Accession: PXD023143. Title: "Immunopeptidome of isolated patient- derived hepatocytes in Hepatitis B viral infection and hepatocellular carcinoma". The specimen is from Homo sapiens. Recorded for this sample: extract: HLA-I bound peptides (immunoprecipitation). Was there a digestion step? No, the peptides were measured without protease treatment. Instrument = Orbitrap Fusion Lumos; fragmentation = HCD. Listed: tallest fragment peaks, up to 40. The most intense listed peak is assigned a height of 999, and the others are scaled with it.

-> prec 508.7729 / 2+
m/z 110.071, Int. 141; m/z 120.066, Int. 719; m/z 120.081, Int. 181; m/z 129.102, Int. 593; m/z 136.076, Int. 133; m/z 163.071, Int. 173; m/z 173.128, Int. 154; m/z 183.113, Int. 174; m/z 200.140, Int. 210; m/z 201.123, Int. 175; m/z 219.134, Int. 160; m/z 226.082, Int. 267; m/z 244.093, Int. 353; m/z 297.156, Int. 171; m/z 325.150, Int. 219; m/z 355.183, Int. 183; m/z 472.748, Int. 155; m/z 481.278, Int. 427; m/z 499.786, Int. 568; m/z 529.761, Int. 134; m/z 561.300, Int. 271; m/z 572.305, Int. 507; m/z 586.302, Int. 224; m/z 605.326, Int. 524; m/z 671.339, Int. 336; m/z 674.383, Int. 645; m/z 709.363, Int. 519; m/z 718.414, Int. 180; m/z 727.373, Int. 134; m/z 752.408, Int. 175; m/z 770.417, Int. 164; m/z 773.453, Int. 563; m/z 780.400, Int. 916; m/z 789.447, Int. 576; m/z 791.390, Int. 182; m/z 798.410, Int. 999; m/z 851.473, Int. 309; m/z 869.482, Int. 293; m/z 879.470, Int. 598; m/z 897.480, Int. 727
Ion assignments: 798.41 is b7 | 780.40 is b7-H2O | 897.48 is b8 | 120.07 is y1 | 674.38 is y6 | 879.47 is b8-H2O | 773.45 is y7 | 709.36 is b6-H2O | 244.09 is b2 | 869.48 is y8-H2O | 561.30 is y5 | 226.08 is b2-H2O | 325.15 is b3-H2O | 355.18 is b6-H2O^2 | 201.12 is y2-H2O | 770.42 is a7 | 219.13 is y2 | 727.37 is b6
Proposed sequence: ENVIRDAVT (confidence 99%)
Modifications: none
Backbone bonds with an ion: 6 of 8
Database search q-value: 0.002
From protein: Histone H4 (H4C1, P62805)
Location: 64-72
Taxon: Homo sapiens
Order taken from the database: E1-N2, R5-D6